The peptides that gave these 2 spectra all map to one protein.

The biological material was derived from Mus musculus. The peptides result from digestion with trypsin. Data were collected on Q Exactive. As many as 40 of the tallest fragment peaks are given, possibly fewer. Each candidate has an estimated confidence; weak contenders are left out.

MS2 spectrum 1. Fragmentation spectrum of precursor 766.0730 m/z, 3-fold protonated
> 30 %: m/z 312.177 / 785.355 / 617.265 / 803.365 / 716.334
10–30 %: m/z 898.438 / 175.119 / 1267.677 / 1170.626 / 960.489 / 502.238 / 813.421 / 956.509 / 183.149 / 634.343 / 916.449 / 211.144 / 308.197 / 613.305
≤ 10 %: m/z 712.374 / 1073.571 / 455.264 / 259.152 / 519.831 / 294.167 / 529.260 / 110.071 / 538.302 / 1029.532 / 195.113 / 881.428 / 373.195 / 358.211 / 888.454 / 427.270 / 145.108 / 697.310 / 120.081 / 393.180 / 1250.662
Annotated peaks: 175.119 -> y1 | 312.177 -> y2 | 613.305 -> y5 | 712.374 -> y6 | 813.421 -> y7 | 960.489 -> y8 | 1073.571 -> y9 | 1170.626 -> y10 | 1267.677 -> y11 | 634.343 -> y11²⁺ | 259.152 -> b1 | 373.195 -> b2 | 502.238 -> b3 | 617.265 -> b4 | 716.334 -> b5 | 803.365 -> b6 | 916.449 -> b7 | 1029.532 -> b8 | 294.167 -> y2-H2O | 1250.662 -> y11-NH3 | 785.355 -> b6-H2O | 898.438 -> b7-H2O | 888.454 -> a7 | 183.149 -> int(IP-CO) | 195.113 -> int(PP) | 211.144 -> int(IP) | 308.197 -> int(IPP) | 358.211 -> int(PLF) | 455.264 -> int(PPLF) | 110.071 -> imm. H | 120.081 -> imm. F | 145.108 -> tag ion
Ranking:
- (itraq4)-NNEDVSIIPPLFTVSVDHR	0.99

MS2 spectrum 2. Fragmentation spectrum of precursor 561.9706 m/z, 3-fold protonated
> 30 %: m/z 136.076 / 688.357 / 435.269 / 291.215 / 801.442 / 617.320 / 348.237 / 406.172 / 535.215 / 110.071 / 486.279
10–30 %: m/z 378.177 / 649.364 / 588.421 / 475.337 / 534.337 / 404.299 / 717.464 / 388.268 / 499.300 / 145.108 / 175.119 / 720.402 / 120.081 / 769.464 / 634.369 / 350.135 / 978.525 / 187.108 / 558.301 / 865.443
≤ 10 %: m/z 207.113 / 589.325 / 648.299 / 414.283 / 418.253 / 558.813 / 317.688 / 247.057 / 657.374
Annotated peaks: 291.215 -> y1 | 348.237 -> y2 | 435.269 -> y3 | 534.337 -> y4 | 649.364 -> y5 | 720.402 -> y6 | 486.279 -> b3 | 617.320 -> b4 | 688.357 -> b5 | 801.442 -> b6 | 589.325 -> a4 | 187.108 -> int(VS) | 350.135 -> int(YAD) | 136.076 -> imm. Y | 145.108 -> tag ion
Ranking:
- (itraq4)-VQNMALYADVSGK(itraq4)	0.99

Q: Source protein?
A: Translocon-associated protein subunit delta (Ssr4, Q62186).

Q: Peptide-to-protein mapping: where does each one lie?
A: VQNMALYADVSGK (60-72), NNEDVSIIPPLFTVSVDHR (120-138).

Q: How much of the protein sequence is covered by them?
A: Sequence coverage is 19% (32 of 172 residues).